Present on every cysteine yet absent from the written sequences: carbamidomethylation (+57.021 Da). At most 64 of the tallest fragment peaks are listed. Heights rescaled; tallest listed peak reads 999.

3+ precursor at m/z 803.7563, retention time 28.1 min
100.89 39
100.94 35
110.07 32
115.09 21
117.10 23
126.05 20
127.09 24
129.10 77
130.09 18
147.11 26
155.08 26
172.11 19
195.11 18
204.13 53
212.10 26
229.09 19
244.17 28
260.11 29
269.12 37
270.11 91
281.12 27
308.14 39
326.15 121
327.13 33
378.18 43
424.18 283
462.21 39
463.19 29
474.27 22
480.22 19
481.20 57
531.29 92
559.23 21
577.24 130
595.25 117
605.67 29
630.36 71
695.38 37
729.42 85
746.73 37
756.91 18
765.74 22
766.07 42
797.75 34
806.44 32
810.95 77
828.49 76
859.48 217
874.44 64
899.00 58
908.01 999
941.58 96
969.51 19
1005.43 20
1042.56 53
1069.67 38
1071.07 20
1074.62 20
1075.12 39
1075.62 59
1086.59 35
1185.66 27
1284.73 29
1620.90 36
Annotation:
mz,ion
147.11,y1
204.13,y2
474.27,y6
531.29,y7
630.36,y8
729.42,y9
828.49,y10
941.58,y11
1069.67,y12
1620.90,y17
810.95,y17^2+
859.48,y18^2+
908.01,y19^2+
1042.56,y22^2+
1071.07,y23^2+
746.73,y24^3+
765.74,y25^3+
269.12,b4
326.15,b5
480.22,b7
595.25,b8
129.10,y1-H2O
130.09,y1-NH3
899.00,y19-H2O^2+
308.14,b5-H2O
462.21,b7-H2O
577.24,b8-H2O
797.75,precursor-H2O^3+
127.09,internal GP-CO
155.08,internal GP
195.11,internal PP
212.10,internal GGP
229.09,internal GGGG
270.11,internal PGD
327.13,internal GPGD
424.18,internal PGPGD
110.07,immonium H
766.07,y25^3+ M+1
Top hit: GGGPGPGDPPPSETHKLVVVGGGGVGK
Confidence: confident, 99%
Modifications: none
Chemical formula: C105H169N31O34
Precursor mass error: +0.9 ppm
Share of listed intensity explained: 80%
Bonds covered: 17 of 26
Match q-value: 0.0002
Protein: Ras-related protein R-Ras (RRAS, P10301)
Residues: 16-42
Protein's organism: Homo sapiens
Observed mass: 2408.247 Da

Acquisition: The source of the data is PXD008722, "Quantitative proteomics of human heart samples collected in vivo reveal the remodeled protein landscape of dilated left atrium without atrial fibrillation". Organism of origin: Homo sapiens. Sample conditions: material: right atrium biopsy; clinical group: mitral valve regurgitation; fraction: 11. Enzymatic digestion was performed using trypsin. How were the spectra acquired? On Q Exactive, using HCD.